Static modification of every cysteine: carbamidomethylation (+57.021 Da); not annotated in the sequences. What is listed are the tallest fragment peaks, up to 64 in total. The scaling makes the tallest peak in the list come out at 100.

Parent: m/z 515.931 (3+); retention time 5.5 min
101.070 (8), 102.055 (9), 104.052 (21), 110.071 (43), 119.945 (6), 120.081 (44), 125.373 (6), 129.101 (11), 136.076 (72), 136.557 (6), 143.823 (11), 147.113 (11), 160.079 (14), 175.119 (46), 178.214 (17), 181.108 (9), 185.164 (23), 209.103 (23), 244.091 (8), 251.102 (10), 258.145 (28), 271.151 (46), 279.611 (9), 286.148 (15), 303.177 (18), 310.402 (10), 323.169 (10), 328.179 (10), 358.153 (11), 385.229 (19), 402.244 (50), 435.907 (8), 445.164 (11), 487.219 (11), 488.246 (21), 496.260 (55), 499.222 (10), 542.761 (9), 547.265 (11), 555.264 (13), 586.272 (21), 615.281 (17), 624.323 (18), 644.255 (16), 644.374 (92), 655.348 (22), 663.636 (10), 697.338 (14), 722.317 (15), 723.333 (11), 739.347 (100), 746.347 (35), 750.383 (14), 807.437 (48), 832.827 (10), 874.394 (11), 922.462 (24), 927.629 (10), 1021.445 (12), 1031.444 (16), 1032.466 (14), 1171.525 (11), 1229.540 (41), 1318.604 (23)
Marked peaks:
- y1, 175.119
- y2, 303.177
- y3, 402.244
- y5, 644.374
- y6, 807.437
- y7, 922.462
- b2, 271.151
- b4, 496.260
- b5, 624.323
- b6, 739.347
- b8, 1031.444
- y2-NH3, 286.148
- b6-NH3, 722.317
- int. QD, 244.091
- imm Q, 101.070
- imm E, 102.055
- imm Y, 136.076
First choice: RNPQQDYELVQR
ID confidence: firm
Elemental formula: C65H104N22O22
Explained intensity: 46%
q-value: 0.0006
Measured neutral mass: 1544.771 Da
Order not shown by the fragments: R1-N2, P3-Q4

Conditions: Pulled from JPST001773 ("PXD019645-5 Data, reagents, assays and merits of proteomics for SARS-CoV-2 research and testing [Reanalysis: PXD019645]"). Digested with trypsin. The mass spectrometer used for acquisition was Orbitrap Fusion Lumos.